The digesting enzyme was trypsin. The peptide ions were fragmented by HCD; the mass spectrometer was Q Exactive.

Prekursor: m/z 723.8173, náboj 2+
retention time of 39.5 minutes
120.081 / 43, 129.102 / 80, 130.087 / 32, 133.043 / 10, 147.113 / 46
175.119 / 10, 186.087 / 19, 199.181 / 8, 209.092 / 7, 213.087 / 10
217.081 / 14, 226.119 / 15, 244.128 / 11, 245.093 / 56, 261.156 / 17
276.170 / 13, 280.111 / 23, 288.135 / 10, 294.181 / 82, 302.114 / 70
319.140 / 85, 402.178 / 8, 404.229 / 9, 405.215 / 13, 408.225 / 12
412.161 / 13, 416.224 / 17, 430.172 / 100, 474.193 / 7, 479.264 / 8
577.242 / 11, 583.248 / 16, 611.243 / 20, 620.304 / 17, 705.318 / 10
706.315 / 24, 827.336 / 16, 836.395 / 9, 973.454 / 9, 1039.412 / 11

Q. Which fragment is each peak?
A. 147.113 = y1+ +K | 261.156 = y2+ +N | 408.225 = y3+ +F | 620.304 = y5+ +PD | 836.395 = y7+ +LC | 973.454 = y8+ +H | 217.081 = b2+ +TD | 611.243 = b5+ +EQH | 827.336 = b7+ +LC | 1039.412 = b9+ +PD | 129.102 = y1-H2O+ | 130.087 = y1-NH3+ | 244.128 = y2-NH3+ | 706.315 = b6-H2O+ | 583.248 = a5+ | 120.081 = F immonium

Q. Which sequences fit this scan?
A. TDEQHLCPDFNK
Confidence: 99%

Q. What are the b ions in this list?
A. b2, b5, b7 and b9.

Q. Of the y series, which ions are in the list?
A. y1, y2, y3, y5, y7 and y8.